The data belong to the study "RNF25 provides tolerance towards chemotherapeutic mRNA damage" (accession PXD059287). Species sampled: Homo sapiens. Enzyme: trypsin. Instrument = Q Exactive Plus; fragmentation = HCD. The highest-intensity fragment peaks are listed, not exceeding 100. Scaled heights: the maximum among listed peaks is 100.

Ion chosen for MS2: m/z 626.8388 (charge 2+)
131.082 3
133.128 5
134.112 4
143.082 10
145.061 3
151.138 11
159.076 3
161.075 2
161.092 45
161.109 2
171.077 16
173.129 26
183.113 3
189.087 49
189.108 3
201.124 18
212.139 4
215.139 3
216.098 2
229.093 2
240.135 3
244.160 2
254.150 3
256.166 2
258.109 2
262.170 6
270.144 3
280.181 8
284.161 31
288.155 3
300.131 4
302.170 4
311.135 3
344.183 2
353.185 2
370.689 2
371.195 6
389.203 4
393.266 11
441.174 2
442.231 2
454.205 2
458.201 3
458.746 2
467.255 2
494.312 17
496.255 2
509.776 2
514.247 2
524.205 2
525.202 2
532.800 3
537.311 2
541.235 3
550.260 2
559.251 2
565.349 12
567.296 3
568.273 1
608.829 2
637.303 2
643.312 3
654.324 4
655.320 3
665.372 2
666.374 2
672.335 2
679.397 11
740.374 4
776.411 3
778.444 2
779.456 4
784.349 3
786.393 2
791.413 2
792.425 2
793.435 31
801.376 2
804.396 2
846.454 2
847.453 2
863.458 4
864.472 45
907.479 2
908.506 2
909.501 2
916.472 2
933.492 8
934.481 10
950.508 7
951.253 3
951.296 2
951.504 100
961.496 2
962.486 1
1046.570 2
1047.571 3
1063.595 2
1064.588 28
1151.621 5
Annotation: {"131.082": "int. SA-CO", "133.128": "y1-H2O", "134.112": "y1-NH3", "151.138": "y1", "159.076": "int. SA", "161.092": "a2", "171.077": "b2-H2O", "173.129": "int. SL-CO", "183.113": "int. SL-H2O", "189.087": "b2", "201.124": "int. SL", "215.139": "int. TL", "229.093": "int. NN", "262.170": "y2-H2O", "270.144": "int. SLS-H2O", "280.181": "y2", "284.161": "b3-H2O", "288.155": "int. SLS", "300.131": "int. ANN", "302.170": "b3", "344.183": "int. TLE", "371.195": "b4-H2O", "389.203": "b4", "393.266": "y3", "442.231": "b5-H2O", "467.255": "y9-H2O 2+", "494.312": "y4", "532.800": "y10 2+", "565.349": "y5", "679.397": "y6", "776.411": "y7-NH3", "793.435": "y7", "846.454": "y8-H2O", "847.453": "y8-NH3", "864.472": "y8", "933.492": "y9-H2O", "934.481": "y9-NH3", "951.504": "y9", "1046.570": "y10-H2O", "1047.571": "y10-NH3", "1064.588": "y10", "1151.621": "y11"}
Candidate peptides:
* TSLSANNATLEK(+4) | 0.99
Elemental formula: C51H85[2H]4N15O21 | Calculated mass: 1251.6609 Da | Mass error: +1.8 ppm | Bond coverage: 11 of 11 | Taxon: Homo sapiens | Order not shown by the fragments: none